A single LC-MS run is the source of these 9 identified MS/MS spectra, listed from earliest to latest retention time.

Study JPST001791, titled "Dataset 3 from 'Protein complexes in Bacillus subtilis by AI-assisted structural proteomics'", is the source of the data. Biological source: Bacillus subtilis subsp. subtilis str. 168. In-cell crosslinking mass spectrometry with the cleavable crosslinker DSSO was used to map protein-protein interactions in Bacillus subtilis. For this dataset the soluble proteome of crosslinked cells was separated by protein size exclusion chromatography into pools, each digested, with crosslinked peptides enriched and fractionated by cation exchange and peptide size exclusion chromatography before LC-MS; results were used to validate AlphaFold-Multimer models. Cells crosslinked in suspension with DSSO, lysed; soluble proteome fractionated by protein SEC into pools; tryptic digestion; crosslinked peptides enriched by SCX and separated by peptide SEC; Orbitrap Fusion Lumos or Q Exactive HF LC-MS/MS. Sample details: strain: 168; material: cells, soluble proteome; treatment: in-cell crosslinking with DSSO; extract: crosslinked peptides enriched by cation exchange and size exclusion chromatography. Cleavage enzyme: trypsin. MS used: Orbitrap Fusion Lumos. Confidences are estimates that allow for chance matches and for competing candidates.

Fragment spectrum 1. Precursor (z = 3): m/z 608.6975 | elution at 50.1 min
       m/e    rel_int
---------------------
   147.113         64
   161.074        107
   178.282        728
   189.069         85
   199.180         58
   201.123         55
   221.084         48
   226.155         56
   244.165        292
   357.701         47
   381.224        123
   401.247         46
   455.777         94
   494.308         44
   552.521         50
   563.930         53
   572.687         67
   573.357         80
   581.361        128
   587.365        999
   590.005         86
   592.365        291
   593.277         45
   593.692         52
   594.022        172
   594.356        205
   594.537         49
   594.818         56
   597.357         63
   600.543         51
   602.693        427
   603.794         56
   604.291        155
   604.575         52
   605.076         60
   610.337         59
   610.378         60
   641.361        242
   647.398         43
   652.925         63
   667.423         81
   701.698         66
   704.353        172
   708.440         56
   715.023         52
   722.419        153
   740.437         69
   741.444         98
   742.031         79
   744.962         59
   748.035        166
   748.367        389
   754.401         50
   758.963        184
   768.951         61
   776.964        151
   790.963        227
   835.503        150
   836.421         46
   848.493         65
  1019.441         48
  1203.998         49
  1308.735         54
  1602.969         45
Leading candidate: LLREEIRPLVIM[+15.9949]TPK 90%
Modified residues: oxidation on M12; Chemical formula: C82H146N22O22S; Monoisotopic mass: 1823.0703 Da; Share of listed intensity explained: 36%; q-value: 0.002; Protein: 2-oxoglutarate dehydrogenase E1 component (odhA, P23129); Organism: Bacillus subtilis; Measured neutral mass: 1823.071 Da
Peaks accounted for:
- 147.113: y1 +K
- 244.165: y2 +P
- 592.365: y10^2+
- 641.361: b5
- 455.777: b7^2+ +IR
- 610.378: b10^2+ +PLV
- 740.437: b12^2+ +IM[+15.9949]
- 790.963: b13^2+ +T
- 226.155: y2-18
- 494.308: b4-18
- 199.180: a2
- 587.365: precursor-64^3+
- 602.693: precursor-18^3+

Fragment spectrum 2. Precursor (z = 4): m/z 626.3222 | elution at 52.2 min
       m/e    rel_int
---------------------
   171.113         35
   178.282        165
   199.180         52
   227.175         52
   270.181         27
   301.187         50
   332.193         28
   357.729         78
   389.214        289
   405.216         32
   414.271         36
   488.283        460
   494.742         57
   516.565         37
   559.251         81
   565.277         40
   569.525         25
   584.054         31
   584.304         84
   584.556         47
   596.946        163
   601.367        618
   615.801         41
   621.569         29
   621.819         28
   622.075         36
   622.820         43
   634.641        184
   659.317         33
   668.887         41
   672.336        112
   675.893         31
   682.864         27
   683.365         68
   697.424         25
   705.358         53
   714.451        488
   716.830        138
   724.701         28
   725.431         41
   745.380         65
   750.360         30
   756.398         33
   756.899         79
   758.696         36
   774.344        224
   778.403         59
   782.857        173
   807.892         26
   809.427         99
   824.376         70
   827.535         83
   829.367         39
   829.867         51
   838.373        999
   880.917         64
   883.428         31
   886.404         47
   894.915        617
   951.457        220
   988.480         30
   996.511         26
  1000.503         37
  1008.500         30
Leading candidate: LREMGYHIETSDDQLLIVGGQK 99%
Modified residues: none; Chemical formula: C108H176N30O36S; Monoisotopic mass: 2501.2584 Da; Share of listed intensity explained: 77%; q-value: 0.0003; Protein: UDP-N-acetylglucosamine 1-carboxyvinyltransferase 2 (murAB, P19670); Organism: Bacillus subtilis; Measured neutral mass: 2501.260 Da
Peaks accounted for:
- 332.193: y3 +GQK
- 389.214: y4 +G
- 488.283: y5 +V
- 601.367: y6 +I
- 301.187: y6^2+
- 714.451: y7 +L
- 357.729: y7^2+
- 827.535: y8 +L
- 414.271: y8^2+
- 750.360: b6
- 1000.503: b8 +HI
- 565.277: b9^2+ +E
- 615.801: b10^2+ +T
- 659.317: b11^2+ +S
- 716.830: b12^2+ +D
- 774.344: b13^2+ +D
- 516.565: b13^3+
- 838.373: b14^2+ +Q
- 559.251: b14^3+
- 894.915: b15^2+ +L
- 596.946: b15^3+
- 951.457: b16^2+ +L
- 634.641: b16^3+
- 672.336: b17^3+ +I
- 705.358: b18^3+ +V
- 697.424: y7-17
- 829.367: b14-18^2+
- 829.867: b14-17^2+
- 886.404: b15-17^2+
- 621.819: precursor-18^4+
- 199.180: LL-28 internal
- 227.175: LL internal
- 270.181: IVG internal
- 622.075: precursor-18^4+ 13C

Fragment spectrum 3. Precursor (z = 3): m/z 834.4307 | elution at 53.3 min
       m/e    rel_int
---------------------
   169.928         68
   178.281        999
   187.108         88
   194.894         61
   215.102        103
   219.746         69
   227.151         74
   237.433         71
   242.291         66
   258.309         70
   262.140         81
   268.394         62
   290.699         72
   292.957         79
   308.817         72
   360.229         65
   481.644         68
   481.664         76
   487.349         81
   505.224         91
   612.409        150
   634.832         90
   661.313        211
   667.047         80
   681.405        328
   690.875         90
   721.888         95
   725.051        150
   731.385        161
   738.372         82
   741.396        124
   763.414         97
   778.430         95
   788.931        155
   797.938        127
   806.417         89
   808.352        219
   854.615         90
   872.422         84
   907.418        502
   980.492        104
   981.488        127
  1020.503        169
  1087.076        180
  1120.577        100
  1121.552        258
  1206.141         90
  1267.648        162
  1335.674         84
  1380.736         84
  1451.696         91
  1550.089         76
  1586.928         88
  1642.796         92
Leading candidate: KVIISAPANEEDITIVM[+15.9949]GVNEDK 90%
Modified residues: oxidation on M17; Chemical formula: C107H181N27O39S; Monoisotopic mass: 2500.2731 Da; Share of listed intensity explained: 35%; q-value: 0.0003; Protein: Glyceraldehyde-3-phosphate dehydrogenase 1 (gapA, P09124); Organism: Bacillus subtilis; Measured neutral mass: 2500.270 Da
Peaks accounted for:
- 262.140: y2 +DK
- 505.224: y4 +NE
- 661.313: y6 +GV
- 808.352: y7 +M[+15.9949]
- 907.418: y8 +V
- 1020.503: y9 +I
- 1121.552: y10 +T
- 612.409: b6
- 1267.648: b12
- 1380.736: b13 +I
- 690.875: b13^2+
- 741.396: b14^2+ +T
- 797.938: b15^2+ +I
- 1120.577: b21^2+
- 788.931: b15-18^2+

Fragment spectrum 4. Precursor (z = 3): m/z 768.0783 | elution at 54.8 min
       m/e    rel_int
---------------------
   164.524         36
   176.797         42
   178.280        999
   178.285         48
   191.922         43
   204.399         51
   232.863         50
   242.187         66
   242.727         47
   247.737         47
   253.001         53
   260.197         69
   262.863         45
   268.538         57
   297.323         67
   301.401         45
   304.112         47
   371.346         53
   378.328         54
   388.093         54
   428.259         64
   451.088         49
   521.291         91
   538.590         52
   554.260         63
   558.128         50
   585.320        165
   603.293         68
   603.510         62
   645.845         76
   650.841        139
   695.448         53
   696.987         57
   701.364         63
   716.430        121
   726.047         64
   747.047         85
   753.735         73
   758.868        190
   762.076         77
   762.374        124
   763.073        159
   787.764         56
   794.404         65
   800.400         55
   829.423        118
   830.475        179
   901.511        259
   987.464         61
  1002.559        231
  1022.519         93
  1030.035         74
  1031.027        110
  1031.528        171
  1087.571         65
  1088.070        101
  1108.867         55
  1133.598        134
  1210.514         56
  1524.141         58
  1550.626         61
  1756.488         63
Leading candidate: KLYIISHADQMTANAANSLLK 99%
Modified residues: none; Chemical formula: C101H168N28O31S; Monoisotopic mass: 2301.2151 Da; Share of listed intensity explained: 39%; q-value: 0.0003; Protein: DNA polymerase III subunit delta' (holB, P37540); Organism: Bacillus subtilis; Measured neutral mass: 2301.213 Da
Peaks accounted for:
- 260.197: y2 +LK
- 716.430: y7
- 830.475: y8 +N
- 901.511: y9 +A
- 1002.559: y10 +T
- 1133.598: y11 +M
- 1031.027: y19^2+
- 1087.571: y20^2+ +L
- 242.187: b2 +KL
- 428.259: b7^2+
- 521.291: b9^2+ +AD
- 585.320: b10^2+ +Q
- 650.841: b11^2+ +M
- 701.364: b12^2+ +T
- 829.423: b15^2+ +ANA
- 1022.519: y19-17^2+
- 762.076: precursor-18^3+
- 1031.528: y19^2+ 13C
- 1088.070: y20^2+ 13C

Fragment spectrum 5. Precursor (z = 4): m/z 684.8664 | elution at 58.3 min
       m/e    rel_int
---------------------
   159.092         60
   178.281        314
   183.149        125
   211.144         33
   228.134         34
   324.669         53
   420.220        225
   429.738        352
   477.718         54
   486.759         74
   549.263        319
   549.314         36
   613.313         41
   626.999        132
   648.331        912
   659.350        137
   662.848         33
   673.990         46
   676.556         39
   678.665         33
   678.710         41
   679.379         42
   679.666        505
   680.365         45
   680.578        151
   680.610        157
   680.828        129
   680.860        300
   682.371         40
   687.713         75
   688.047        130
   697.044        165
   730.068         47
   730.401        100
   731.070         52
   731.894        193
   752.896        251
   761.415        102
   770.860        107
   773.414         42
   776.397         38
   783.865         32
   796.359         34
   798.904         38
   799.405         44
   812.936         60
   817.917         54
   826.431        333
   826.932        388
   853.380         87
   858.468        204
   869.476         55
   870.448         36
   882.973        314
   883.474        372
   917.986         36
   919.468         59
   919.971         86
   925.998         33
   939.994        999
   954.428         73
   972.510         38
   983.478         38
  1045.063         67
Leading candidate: SARITLANNPSHLEFINPIVEGSTR 90%
Modified residues: none; Chemical formula: C119H194N36O38; Monoisotopic mass: 2735.4355 Da; Share of listed intensity explained: 68%; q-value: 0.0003; Protein: 2-oxoglutarate dehydrogenase E1 component (odhA, P23129); Organism: Bacillus subtilis; Measured neutral mass: 2735.436 Da
Peaks accounted for:
- 420.220: y4
- 549.263: y5 +E
- 648.331: y6 +V
- 324.669: y6^2+
- 761.415: y7 +I
- 858.468: y8 +P
- 429.738: y8^2+
- 972.510: y9 +N
- 486.759: y9^2+
- 752.896: b14^2+
- 826.431: b15^2+ +F
- 882.973: b16^2+ +I
- 939.994: b17^2+ +N
- 626.999: b17^3+
- 659.350: b18^3+ +P
- 1045.063: b19^2+ +I
- 697.044: b19^3+
- 730.068: b20^3+ +V
- 817.917: b15-17^2+
- 680.365: precursor-18^4+
- 680.610: precursor-17^4+
- 183.149: PI-28 internal
- 211.144: PI internal
- 228.134: IN internal
- 680.860: precursor-17^4+ 13C
- 730.401: b20^3+ 13C
- 826.932: b15^2+ 13C
- 883.474: b16^2+ 13C

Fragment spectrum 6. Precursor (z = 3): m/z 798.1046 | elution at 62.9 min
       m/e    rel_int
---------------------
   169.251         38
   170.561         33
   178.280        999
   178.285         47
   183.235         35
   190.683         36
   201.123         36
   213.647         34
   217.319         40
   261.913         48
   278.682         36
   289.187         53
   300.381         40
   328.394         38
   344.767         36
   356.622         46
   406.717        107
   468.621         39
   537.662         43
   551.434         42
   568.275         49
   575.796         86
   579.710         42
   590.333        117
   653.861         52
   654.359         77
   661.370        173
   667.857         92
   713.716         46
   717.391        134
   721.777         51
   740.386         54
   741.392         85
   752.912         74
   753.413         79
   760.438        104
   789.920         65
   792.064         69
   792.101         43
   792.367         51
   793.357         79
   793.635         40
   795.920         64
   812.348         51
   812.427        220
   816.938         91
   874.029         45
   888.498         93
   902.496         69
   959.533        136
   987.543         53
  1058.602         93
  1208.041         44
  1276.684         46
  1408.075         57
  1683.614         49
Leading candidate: IQSHDIGKGDVLAVAQVAGIMAAK 90%
Modified residues: none; Chemical formula: C104H178N30O32S; Monoisotopic mass: 2391.2944 Da; Share of listed intensity explained: 31%; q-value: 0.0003; Protein: Cyclic pyranopterin monophosphate synthase (moaC, O05520); Organism: Bacillus subtilis; Measured neutral mass: 2391.292 Da
Peaks accounted for:
- 289.187: y3 +AAK
- 590.333: y6 +GIM
- 661.370: y7 +A
- 760.438: y8 +V
- 888.498: y9 +Q
- 959.533: y10 +A
- 1058.602: y11 +V
- 575.796: b11^2+
- 667.857: b13^2+ +LA
- 717.391: b14^2+ +V
- 752.912: b15^2+ +A
- 816.938: b16^2+ +Q
- 201.123: y2-17
- 792.101: precursor-18^3+
- 753.413: b15^2+ 13C

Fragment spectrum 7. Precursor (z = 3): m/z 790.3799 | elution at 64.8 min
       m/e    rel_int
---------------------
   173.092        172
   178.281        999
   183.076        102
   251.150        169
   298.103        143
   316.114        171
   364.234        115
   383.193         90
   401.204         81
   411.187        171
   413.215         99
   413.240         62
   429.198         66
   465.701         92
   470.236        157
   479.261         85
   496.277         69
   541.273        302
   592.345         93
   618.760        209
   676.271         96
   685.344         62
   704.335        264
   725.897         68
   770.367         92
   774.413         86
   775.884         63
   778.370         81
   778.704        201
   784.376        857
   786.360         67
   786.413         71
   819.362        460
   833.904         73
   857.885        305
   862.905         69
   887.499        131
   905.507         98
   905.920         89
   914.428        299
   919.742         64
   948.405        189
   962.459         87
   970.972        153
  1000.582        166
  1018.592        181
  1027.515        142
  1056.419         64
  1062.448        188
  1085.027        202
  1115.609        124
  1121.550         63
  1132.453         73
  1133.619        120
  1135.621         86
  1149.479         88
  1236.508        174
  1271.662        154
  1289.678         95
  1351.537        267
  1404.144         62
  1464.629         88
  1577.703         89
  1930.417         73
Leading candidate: EADLILHLIDSSNEDYAGHEK 99%
Modified residues: none; Chemical formula: C102H157N27O38; Monoisotopic mass: 2368.1183 Da; Share of listed intensity explained: 75%; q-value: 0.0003; Protein: GTPase HflX (hflX, P94478); Organism: Bacillus subtilis; Measured neutral mass: 2368.118 Da
Peaks accounted for:
- 413.215: y3 +HEK
- 470.236: y4 +G
- 541.273: y5 +A
- 704.335: y6 +Y
- 819.362: y7 +D
- 948.405: y8 +E
- 1062.448: y9 +N
- 1149.479: y10 +S
- 1236.508: y11 +S
- 618.760: y11^2+
- 1351.537: y12 +D
- 676.271: y12^2+
- 1464.629: y13 +I
- 1577.703: y14 +L
- 857.885: y15^2+ +H
- 914.428: y16^2+ +L
- 970.972: y17^2+ +I
- 1027.515: y18^2+ +L
- 685.344: y18^3+
- 1085.027: y19^2+ +D
- 316.114: b3 +EAD
- 429.198: b4 +L
- 905.507: b8
- 1018.592: b9 +I
- 1133.619: b10 +D
- 775.884: b14^2+
- 465.701: y8-18^2+
- 1132.453: y10-17
- 962.459: y17-17^2+
- 183.076: b2-18
- 298.103: b3-18
- 411.187: b4-18
- 774.413: b7-18
- 887.499: b8-18
- 1000.582: b9-18
- 1115.609: b10-18
- 1289.678: b12-18
- 905.920: b16-18^2+
- 173.092: a2
- 401.204: a4
- 784.376: precursor-18^3+
- 251.150: LH internal
- 364.234: ILH internal
- 413.240: ADLI internal
- 479.261: HLID internal

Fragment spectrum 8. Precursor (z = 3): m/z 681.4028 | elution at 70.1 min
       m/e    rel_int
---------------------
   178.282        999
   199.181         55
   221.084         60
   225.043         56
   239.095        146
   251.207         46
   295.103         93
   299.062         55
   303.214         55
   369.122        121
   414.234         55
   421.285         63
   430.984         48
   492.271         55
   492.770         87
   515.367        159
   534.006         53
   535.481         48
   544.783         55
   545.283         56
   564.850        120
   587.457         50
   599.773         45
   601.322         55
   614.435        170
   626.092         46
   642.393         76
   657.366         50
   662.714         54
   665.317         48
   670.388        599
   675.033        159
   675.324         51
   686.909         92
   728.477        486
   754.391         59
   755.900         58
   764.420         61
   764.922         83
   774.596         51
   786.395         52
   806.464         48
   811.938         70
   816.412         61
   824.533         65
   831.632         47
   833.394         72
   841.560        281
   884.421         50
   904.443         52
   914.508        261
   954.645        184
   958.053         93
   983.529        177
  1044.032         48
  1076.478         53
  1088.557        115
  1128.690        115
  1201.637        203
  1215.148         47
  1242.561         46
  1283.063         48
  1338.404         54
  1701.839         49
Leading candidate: RILTGEPFC[+71.0371]LINVVLRK 90%
Protein: Uncharacterized protein YvgK (yvgK, O32207); Organism: Bacillus subtilis; Measured neutral mass: 2041.187 Da
Peaks accounted for:
- 303.214: y2 +RK
- 515.367: y4 +VL
- 614.435: y5 +V
- 728.477: y6 +N
- 841.560: y7 +I
- 421.285: y7^2+
- 954.645: y8 +L
- 1128.690: y9 +C[+71.0371]
- 564.850: y9^2+
- 686.909: y11^2+ +PF
- 670.388: b6
- 914.508: b8 +PF
- 1088.557: b9 +C[+71.0371]
- 544.783: b9^2+
- 1201.637: b10 +L
- 601.322: b10^2+
- 764.420: b13^2+ +INV
- 824.533: y7-17
- 755.900: b13-17^2+
- 642.393: a6
- 545.283: b9^2+ 13C
- 764.922: b13^2+ 13C

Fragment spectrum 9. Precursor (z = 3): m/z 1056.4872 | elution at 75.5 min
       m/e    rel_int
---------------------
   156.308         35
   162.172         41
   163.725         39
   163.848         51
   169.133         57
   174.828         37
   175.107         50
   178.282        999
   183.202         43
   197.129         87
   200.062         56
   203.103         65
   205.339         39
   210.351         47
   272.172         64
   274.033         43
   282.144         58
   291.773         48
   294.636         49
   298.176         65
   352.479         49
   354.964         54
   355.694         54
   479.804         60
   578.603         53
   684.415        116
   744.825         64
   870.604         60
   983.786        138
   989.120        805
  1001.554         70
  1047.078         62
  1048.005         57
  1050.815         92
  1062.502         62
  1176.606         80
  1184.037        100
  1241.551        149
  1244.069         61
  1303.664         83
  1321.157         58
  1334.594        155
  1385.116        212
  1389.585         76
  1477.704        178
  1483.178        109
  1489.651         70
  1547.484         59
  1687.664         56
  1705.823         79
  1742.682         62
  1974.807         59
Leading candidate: TTPVTWDMNC[+71.0371]LEEVC[+71.0371]GAC[+71.0371]SMVINGKPR 90%
Protein: Succinate dehydrogenase iron-sulfur subunit (sdhB, P08066); Organism: Bacillus subtilis; Measured neutral mass: 3166.440 Da
Peaks accounted for:
- 272.172: y2 +PR
- 684.415: y6
- 1001.554: y9 +SMV
- 1303.664: y12 +GAC[+71.0371]
- 1477.704: y13 +C[+71.0371]
- 1705.823: y15 +EV
- 1184.037: y20^2+
- 1241.551: y21^2+ +D
- 1334.594: y22^2+ +W
- 1385.116: y23^2+ +T
- 1483.178: y25^2+ +PV
- 989.120: y25^3+
- 203.103: b2 +TT
- 282.144: b3-18
- 175.107: a2
- 1050.815: precursor-17^3+
- 298.176: TPV internal